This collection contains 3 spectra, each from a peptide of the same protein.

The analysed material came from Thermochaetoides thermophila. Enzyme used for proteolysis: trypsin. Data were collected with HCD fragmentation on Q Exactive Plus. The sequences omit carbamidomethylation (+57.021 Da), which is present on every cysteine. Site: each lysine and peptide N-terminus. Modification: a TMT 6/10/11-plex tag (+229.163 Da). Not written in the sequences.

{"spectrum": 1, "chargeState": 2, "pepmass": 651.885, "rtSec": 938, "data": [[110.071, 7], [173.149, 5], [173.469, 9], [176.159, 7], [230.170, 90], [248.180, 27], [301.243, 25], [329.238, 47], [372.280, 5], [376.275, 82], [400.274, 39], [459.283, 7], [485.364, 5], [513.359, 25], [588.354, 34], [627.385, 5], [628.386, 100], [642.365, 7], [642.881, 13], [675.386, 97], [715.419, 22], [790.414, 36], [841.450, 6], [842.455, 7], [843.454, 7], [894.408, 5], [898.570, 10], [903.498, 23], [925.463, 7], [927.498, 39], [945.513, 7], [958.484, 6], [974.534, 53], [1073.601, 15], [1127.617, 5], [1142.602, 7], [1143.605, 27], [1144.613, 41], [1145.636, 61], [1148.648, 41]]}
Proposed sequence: VAIDSPDK
Conf.: 99%
Other possibilities: -
Assigned peaks: 376.275 y1 | 588.354 y3 | 675.386 y4 | 790.414 y5 | 903.498 y6 | 974.534 y7 | 329.238 b1 | 400.274 b2 | 513.359 b3 | 628.386 b4 | 715.419 b5 | 927.498 b7 | 301.243 a1 | 372.280 a2 | 485.364 a3 | 642.881 precursor-18^2+ | 230.170 whole tag

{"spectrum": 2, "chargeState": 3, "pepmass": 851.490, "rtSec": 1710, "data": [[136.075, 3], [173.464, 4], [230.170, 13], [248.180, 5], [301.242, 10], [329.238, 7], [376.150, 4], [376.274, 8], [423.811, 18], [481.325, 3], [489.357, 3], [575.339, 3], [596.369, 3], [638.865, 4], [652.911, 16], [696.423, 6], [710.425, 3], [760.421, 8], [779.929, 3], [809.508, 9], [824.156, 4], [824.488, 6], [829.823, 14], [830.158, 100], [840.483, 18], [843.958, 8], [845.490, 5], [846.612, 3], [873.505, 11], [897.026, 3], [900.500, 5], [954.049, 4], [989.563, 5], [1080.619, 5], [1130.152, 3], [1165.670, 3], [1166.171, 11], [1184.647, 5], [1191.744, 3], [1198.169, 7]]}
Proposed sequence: VM(+15.99)VANLPYDLTEDKLK
Conf.: 99%
Other possibilities: -
Assigned peaks: 376.274 y1 | 489.357 y2 | 846.612 y3 | 423.811 y3^2+ | 481.325 y4^2+ | 596.369 y6^2+ | 652.911 y7^2+ | 710.425 y8^2+ | 840.483 y10^2+ | 897.026 y11^2+ | 954.049 y12^2+ | 989.563 y13^2+ | 329.238 b1 | 575.339 b3 | 760.421 b5 | 873.505 b6 | 696.423 b5-64 | 809.508 b6-64 | 1184.647 b9-64 | 301.242 a1 | 830.158 precursor-64^3+ | 845.490 precursor-18^3+ | 376.150 internal PYD | 136.075 imm(Y) | 230.170 whole tag

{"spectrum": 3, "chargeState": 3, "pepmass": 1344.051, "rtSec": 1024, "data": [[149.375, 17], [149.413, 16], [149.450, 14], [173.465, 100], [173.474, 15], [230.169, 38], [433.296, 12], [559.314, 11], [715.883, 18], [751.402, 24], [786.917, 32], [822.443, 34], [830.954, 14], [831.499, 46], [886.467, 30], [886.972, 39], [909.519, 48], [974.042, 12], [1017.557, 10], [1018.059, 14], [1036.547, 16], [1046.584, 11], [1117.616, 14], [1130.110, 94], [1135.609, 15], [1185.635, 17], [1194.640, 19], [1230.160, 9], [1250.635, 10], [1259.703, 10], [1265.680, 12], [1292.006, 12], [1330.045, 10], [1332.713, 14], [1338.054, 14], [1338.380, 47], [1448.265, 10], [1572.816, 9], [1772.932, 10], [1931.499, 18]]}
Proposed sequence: KEDSGAAAAGNAAAQPQSEPLKDVTNEASTGK
Conf.: 99%
Other possibilities: -
Assigned peaks: 433.296 y2 | 1036.547 y8 | 1135.609 y9 | 1250.635 y10 | 909.519 y13^2+ | 974.042 y14^2+ | 1017.557 y15^2+ | 1130.110 y17^2+ | 831.499 b3 | 1046.584 b6 | 1117.616 b7 | 559.314 b7^2+ | 1259.703 b9 | 715.883 b11^2+ | 751.402 b12^2+ | 1572.816 b13 | 786.917 b13^2+ | 822.443 b14^2+ | 886.467 b15^2+ | 1448.265 b23^2+ | 1185.635 y18-17^2+ | 1338.054 precursor-18^3+ | 1338.380 precursor-17^3+ | 230.169 whole tag | 886.972 b15^2+ isotope | 1018.059 y15^2+ isotope

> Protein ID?
RRM domain-containing protein (CTHT_0034440, G0S6C7, Chaetomium thermophilum).

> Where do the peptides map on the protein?
KEDSGAAAAGNAAAQPQSEPLKDVTNEASTGK (182-213), VMVANLPYDLTEDKLK (244-259), VAIDSPDK (329-336).

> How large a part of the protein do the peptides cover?
56 of 369 amino acid residues (15%).